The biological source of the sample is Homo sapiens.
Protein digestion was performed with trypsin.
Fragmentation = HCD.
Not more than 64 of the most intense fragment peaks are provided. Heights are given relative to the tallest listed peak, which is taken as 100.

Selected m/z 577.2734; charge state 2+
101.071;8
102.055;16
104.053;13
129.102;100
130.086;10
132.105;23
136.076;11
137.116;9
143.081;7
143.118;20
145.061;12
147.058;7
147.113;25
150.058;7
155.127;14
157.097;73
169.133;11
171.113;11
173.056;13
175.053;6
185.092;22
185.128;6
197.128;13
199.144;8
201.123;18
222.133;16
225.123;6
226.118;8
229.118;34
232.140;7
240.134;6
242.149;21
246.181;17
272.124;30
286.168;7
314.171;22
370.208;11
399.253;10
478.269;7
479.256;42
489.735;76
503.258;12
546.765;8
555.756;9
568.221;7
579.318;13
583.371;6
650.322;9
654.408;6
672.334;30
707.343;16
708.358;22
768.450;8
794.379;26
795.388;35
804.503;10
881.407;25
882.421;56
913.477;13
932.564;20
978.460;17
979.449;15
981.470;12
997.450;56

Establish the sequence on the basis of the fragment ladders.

For precursor m/z 577.2734 and charge 2+: neutral mass 1152.532 Da.

y series, read from the C-terminus, starting from water plus a proton (19.018):
y1 147.113: +128.095 = K
y2 246.181: +99.068 = V
y4 478.269: +232.088 = possibly M + T (order not shown)
y5 579.318: +101.049 = T
y6 708.358: +129.040 = E
y7 795.388: +87.030 = S
y8 882.421: +87.033 = S
y9 997.450: +115.029 = D
From the last y ion to the intact peptide (MH+): 156.09 = possibly R, or G + V (order not shown)

b ladder from the N-terminus, baseline proton = 1.007:
b? 157.097: +156.090 = possibly R, or G + V (order not shown)
b? 272.124: +115.027 = D

From these steps alone: (156.090 Da)DSSET(232.088 Da)VK.

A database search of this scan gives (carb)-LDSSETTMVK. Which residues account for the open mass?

156.090: (carb)-L, 156.090 by calculation
232.088: TM, 232.088 by calculation
The peptide's calculated mass is 1152.533 Da.

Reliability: very high
Marked peaks:
| m/z | ion |
|---|---|
| 129.102 | a1 |
| 157.097 | b1 |
| 882.421 | y8 |
| 997.450 | y9 |
| 795.388 | y7 |
| 272.124 | b2 |
| 147.113 | y1 |
| 708.358 | y6 |
| 246.181 | y2 |
| 102.055 | immonium E |
| 579.318 | y5 |
| 104.053 | immonium M |
| 130.086 | y1-NH3 |
| 478.269 | y4 |